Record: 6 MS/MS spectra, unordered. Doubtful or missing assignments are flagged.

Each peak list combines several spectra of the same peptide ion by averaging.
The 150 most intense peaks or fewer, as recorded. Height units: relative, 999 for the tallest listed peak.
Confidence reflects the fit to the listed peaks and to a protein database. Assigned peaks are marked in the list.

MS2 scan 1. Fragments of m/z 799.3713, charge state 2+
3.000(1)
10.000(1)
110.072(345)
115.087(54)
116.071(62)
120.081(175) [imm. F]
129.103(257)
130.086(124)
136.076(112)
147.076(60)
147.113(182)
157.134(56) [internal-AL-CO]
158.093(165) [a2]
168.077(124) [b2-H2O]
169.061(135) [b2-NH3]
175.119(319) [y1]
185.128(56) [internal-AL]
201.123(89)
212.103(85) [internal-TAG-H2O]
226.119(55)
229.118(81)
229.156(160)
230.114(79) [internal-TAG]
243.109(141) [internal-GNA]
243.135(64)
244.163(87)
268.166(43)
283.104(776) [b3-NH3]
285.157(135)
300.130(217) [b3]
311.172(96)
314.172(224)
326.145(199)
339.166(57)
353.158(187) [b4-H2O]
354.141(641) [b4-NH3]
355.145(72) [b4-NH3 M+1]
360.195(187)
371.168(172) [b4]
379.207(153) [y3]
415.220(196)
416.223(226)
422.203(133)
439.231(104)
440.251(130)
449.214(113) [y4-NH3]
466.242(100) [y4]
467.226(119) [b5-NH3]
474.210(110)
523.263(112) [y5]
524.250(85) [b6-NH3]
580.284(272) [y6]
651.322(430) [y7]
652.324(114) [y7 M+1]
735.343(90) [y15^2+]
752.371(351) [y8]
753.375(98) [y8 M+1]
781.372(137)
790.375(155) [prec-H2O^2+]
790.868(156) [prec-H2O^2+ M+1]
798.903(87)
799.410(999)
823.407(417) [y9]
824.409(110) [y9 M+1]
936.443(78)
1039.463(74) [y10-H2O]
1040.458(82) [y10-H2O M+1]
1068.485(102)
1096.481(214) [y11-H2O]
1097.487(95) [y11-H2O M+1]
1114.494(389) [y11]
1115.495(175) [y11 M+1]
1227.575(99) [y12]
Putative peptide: QGNALGW[+47.9847]ATAGGSGFR
Posterior probability: 99%
Modified residues: trioxidation on W7 | Bond coverage: 12 of 15

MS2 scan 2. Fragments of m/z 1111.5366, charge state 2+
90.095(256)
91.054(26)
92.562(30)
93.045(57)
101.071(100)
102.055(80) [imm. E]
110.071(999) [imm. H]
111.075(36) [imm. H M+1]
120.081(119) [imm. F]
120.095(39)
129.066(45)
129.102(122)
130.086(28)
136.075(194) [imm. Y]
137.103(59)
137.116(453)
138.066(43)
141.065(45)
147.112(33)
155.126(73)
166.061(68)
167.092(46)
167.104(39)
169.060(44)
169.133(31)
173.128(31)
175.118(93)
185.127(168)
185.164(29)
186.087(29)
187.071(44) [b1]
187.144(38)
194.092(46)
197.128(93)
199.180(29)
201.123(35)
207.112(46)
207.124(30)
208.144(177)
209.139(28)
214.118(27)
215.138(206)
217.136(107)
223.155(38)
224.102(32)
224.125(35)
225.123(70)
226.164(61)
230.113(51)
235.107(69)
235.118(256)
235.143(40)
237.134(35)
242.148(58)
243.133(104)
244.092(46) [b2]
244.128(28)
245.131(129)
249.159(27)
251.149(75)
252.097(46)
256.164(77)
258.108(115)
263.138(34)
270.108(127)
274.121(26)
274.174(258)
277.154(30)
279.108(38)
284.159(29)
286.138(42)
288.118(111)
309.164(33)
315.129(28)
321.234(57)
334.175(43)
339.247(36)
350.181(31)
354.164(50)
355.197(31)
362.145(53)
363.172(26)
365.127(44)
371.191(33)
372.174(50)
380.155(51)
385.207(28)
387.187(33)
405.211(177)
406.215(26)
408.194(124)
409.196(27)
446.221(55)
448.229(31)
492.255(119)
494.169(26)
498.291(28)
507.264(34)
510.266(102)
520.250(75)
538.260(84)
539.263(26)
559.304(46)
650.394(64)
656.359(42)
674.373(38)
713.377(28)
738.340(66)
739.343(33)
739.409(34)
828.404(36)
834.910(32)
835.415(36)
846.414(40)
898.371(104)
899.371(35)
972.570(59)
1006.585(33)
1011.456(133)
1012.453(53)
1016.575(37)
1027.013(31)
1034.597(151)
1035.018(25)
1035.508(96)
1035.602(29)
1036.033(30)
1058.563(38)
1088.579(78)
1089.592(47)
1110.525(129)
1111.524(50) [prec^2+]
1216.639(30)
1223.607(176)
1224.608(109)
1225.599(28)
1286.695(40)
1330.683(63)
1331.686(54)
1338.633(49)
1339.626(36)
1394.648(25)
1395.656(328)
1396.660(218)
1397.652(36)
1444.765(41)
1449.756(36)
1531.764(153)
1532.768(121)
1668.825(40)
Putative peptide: [+57.0215]-EGT[+57.0215]LHKGDIVLC[+57.0215]GFEYGR[+57.0215]
Posterior probability: 20%
Also possible: EGT[+57.0215]LHK[+57.0215]GDIVLC[+57.0215]GFEYGR[+57.0215] (prob. 15%); EGT[+57.0215]LH[+57.0215]KGDIVLC[+57.0215]GFEYGR[+57.0215] (prob. 15%); E[+57.0215]GT[+57.0215]LHKGDIVLC[+57.0215]GFEYGR[+57.0215] (prob. 5%)
Positional isomers that this scan does not fully resolve.

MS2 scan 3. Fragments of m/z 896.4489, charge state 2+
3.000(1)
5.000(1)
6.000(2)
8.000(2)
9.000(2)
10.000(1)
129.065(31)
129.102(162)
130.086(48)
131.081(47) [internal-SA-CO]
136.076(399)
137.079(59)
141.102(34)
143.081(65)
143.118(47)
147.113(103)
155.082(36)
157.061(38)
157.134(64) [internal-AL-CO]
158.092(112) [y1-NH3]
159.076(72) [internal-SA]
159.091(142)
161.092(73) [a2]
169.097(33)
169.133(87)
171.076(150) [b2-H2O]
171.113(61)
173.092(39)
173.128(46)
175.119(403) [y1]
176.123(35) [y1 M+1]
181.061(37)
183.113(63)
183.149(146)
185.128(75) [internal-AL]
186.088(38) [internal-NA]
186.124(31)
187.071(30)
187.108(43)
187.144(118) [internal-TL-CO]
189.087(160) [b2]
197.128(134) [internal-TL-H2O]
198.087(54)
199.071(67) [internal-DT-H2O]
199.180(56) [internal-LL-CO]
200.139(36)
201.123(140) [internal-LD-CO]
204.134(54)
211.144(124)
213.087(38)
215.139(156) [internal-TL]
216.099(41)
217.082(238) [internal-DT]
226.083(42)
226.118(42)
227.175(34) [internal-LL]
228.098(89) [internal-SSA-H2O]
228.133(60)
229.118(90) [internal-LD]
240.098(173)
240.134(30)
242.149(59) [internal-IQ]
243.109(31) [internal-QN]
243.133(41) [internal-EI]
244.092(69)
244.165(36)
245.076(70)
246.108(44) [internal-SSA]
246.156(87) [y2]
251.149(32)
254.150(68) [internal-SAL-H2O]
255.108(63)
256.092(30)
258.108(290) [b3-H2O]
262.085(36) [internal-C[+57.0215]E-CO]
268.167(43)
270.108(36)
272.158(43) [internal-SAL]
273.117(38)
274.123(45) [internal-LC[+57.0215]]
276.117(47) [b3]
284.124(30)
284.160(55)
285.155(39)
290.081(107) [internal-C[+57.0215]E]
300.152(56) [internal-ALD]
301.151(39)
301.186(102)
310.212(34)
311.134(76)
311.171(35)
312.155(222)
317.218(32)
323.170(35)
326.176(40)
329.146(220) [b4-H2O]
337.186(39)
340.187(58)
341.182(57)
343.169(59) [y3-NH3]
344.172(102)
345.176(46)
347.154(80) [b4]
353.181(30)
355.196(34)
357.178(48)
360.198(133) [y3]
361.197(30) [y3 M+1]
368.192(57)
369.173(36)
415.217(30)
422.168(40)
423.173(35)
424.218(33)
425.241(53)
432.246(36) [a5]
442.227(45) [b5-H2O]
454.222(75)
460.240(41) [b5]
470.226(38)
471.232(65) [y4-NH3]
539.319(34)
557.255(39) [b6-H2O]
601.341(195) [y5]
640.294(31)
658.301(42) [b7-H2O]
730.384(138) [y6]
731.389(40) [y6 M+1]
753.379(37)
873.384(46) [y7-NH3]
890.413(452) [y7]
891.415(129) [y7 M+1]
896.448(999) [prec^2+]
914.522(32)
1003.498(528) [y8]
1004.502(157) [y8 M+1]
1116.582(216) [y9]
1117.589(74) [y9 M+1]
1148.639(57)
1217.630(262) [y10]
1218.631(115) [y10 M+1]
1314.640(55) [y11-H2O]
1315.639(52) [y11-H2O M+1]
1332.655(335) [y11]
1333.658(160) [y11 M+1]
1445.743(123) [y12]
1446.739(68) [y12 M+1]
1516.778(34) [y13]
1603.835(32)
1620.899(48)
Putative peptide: TSSALDTLLC[+57.0215]EIQNAR
Posterior probability: 99%
Modified residues: carbamidomethylation on C10 | Bond coverage: 13 of 15

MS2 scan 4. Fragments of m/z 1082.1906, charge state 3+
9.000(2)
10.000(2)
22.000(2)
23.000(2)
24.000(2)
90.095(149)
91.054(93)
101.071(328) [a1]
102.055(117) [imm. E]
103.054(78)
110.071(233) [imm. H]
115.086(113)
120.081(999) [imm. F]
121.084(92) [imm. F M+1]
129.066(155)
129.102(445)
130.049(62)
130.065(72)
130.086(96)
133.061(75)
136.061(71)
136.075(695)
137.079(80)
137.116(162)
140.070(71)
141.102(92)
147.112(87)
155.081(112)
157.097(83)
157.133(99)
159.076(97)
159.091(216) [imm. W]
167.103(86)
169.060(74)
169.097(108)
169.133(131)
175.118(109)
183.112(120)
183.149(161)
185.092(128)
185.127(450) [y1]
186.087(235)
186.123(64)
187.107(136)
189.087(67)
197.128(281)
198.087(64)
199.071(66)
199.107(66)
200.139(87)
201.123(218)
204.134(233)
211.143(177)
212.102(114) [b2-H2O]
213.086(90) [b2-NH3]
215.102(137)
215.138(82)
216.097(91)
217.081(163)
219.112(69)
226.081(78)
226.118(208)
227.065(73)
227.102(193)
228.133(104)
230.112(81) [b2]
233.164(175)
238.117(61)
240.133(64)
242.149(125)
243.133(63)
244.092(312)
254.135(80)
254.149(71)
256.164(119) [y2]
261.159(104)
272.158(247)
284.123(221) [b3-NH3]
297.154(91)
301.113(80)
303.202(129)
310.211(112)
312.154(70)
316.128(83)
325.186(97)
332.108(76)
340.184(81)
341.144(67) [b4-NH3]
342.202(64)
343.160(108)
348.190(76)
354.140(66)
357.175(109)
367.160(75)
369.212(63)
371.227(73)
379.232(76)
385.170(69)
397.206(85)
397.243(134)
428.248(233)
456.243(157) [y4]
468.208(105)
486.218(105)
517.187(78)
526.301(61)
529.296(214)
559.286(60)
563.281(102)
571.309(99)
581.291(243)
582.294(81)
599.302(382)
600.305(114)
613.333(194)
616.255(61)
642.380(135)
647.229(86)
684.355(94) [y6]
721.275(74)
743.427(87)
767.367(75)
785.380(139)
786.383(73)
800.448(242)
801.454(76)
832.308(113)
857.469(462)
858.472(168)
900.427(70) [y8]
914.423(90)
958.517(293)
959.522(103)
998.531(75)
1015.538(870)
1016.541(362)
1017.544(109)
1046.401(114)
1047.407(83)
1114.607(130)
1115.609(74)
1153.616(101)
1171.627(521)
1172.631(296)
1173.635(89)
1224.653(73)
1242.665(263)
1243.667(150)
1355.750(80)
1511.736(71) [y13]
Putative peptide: QTAGEFAEQFNLHLFPQTWVTDIDAEAR[+10.0083]
Posterior probability: 60%

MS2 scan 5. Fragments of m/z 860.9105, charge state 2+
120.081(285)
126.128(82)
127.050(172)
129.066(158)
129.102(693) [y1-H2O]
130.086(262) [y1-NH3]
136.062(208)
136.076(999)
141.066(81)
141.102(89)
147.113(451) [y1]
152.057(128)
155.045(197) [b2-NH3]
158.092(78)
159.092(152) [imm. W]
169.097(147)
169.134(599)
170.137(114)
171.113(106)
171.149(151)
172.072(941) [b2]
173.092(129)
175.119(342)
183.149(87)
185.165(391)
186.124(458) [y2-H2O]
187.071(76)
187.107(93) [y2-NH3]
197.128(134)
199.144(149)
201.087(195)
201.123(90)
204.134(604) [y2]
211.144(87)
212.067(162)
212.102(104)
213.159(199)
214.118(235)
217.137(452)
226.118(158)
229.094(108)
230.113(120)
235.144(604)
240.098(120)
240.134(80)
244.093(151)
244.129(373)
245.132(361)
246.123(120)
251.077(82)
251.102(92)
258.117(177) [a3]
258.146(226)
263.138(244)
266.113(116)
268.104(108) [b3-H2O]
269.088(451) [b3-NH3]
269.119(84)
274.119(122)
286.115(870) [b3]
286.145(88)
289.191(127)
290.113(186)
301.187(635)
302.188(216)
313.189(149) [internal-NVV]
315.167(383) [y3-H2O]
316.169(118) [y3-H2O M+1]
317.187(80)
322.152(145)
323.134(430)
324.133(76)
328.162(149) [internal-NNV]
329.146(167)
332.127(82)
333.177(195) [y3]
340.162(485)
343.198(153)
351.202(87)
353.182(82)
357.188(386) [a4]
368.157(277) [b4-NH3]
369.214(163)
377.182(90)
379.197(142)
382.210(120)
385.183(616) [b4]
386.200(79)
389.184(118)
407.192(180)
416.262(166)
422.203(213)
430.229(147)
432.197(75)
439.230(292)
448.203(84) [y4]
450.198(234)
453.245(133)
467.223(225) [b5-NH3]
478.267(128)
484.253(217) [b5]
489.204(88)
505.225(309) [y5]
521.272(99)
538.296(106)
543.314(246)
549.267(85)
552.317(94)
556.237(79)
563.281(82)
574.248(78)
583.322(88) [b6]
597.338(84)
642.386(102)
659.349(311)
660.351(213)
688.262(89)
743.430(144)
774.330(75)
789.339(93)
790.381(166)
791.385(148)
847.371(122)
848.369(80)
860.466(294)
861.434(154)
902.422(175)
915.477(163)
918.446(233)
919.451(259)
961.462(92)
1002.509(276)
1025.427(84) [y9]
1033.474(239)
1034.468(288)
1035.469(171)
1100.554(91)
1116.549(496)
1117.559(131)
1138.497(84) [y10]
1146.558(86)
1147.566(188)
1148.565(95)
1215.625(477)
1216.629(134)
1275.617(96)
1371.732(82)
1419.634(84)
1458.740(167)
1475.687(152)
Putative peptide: GNNVVVLGTQW[+47.9847]GDEGK
Posterior probability: 99%
Modified residues: trioxidation on W11 | Bond coverage: 11 of 15

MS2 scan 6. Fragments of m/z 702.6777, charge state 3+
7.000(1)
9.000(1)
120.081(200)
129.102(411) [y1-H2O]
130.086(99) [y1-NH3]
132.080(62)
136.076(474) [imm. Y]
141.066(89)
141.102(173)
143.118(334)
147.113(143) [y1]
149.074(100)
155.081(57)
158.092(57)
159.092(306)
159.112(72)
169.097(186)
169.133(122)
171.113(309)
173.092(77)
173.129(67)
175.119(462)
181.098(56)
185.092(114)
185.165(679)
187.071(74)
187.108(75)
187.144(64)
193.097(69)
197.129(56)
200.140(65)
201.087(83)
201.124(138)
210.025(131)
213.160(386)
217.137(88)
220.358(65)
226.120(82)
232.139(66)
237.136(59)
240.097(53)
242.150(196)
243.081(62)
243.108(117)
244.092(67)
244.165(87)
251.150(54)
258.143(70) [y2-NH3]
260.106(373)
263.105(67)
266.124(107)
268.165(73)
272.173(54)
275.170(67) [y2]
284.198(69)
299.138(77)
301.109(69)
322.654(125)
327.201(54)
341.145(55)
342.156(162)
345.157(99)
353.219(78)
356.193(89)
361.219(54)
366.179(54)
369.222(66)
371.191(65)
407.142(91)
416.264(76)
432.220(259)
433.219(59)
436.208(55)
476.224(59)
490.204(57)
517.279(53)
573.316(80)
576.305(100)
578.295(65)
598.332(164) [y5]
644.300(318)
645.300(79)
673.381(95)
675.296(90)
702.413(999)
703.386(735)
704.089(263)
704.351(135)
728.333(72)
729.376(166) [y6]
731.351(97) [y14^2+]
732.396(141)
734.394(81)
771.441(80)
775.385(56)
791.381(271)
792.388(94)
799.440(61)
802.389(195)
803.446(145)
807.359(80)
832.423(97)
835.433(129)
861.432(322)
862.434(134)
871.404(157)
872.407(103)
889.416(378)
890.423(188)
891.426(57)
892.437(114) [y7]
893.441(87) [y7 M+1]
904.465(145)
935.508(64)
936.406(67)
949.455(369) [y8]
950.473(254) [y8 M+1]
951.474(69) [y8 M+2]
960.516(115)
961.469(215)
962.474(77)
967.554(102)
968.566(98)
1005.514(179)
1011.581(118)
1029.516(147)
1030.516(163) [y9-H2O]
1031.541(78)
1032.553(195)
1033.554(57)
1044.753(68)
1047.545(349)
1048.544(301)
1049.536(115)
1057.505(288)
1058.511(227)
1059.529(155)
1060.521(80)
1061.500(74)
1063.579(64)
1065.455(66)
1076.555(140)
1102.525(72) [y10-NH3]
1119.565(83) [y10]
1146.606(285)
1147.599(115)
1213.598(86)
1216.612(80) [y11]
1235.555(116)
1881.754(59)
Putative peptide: Y[+28.9902]AGRPASASPAVGYMSVHQK
Posterior probability: 90%
Modified residues: nitrosylation on Y1 | Bond coverage: 9 of 19

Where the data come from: Taxon: Escherichia coli. Fragmentation used: HCD.